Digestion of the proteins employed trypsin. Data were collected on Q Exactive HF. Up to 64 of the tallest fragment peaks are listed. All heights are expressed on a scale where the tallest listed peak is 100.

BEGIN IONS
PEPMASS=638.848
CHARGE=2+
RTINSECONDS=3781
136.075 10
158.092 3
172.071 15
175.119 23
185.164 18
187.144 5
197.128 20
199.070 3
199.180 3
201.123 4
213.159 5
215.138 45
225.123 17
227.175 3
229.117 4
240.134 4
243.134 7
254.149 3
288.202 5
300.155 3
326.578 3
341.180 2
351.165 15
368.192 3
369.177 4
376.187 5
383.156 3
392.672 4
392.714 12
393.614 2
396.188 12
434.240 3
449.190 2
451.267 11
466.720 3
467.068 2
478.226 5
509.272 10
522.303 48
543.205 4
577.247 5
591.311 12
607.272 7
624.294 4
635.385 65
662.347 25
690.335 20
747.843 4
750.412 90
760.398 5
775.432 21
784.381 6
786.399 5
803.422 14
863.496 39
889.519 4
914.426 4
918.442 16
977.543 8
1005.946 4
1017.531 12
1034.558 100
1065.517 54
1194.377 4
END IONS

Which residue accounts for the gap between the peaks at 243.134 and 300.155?
With a residue mass of 57.021, glycine (G) matches the gap of 57.021.

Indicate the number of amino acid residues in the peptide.
A total of 11 residues.

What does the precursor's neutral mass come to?
Subtract 1.00728 from the m/z and multiply the result by 2: 1275.681 Da.

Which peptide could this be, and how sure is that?
ELGNLDIAYLR
Reliability: 0.99

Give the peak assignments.
  136.075 Imm-Y
  158.092 y1-NH3
  172.071 int GN
  175.119 y1
  201.123 int LD-CO
  215.138 a2
  225.123 b2-H2O
  229.117 int LD
  243.134 b2
  288.202 y2
  300.155 b3
  396.188 b4-H2O
  434.240 y3-NH3
  451.267 y3
  509.272 b5-H2O
  522.303 y4
  624.294 b6-H2O
  635.385 y5
  750.412 y6
  863.496 y7
  977.543 y8
  1017.531 y9-NH3
  1034.558 y9